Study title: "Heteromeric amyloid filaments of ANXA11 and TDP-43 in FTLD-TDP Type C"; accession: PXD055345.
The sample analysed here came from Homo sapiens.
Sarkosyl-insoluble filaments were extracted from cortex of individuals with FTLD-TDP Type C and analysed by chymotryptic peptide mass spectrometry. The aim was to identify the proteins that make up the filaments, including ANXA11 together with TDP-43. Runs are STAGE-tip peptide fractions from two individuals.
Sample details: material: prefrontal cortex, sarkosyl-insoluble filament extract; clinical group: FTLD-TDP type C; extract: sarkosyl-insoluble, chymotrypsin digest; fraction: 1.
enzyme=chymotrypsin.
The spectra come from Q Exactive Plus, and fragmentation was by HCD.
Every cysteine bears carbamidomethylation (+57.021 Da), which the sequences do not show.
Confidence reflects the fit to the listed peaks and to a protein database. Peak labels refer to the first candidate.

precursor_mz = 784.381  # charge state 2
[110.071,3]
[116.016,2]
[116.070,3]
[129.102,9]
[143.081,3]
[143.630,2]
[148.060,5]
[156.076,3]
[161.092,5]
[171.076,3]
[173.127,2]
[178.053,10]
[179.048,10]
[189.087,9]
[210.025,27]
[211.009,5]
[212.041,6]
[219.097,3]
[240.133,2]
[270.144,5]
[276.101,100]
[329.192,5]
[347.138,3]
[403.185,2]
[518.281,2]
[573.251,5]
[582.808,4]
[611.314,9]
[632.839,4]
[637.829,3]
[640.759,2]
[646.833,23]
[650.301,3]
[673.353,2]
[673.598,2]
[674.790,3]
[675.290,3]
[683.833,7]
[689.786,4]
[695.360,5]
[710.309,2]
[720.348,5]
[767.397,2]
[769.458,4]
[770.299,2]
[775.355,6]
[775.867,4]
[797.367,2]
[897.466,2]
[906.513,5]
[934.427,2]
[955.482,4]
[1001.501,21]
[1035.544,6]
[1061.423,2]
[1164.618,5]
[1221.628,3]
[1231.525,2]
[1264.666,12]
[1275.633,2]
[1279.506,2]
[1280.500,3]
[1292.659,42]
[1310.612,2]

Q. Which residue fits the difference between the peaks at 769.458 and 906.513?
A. Spacing 137.055 -> histidine (H), residue mass 137.059.

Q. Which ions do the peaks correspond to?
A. 179.05 = y1 +C; 276.10 = y2 +P; 347.14 = y3 +A; 1310.61 = y11; 769.46 = b6; 906.51 = b7 +H; 1035.54 = b8 +E; 518.28 = b8^2+; 582.81 = b9^2+ +E; 1221.63 = b10 +G; 611.31 = b10^2+; 1292.66 = b11 +A; 646.83 = b11^2+; 695.36 = b12^2+ +P; 240.13 = b2-H2O; 1275.63 = b11-NH3; 637.83 = b11-H2O^2+; 1264.67 = a11; 775.87 = p-NH3^2+; 110.07 = imm(H)

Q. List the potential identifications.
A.
#1 KEIRLEHEEGAPC	99%

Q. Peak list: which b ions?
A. b6, b7, b8, b9, b10, b11 and b12.

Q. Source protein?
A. Cyclin-dependent kinase 18 (CDK18, Q07002), residues 173 to 185 (other genes whose proteins hold it: 2).

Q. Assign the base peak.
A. m/z 276.101 represents y2, namely the last 2 residues (PC), charge 1+.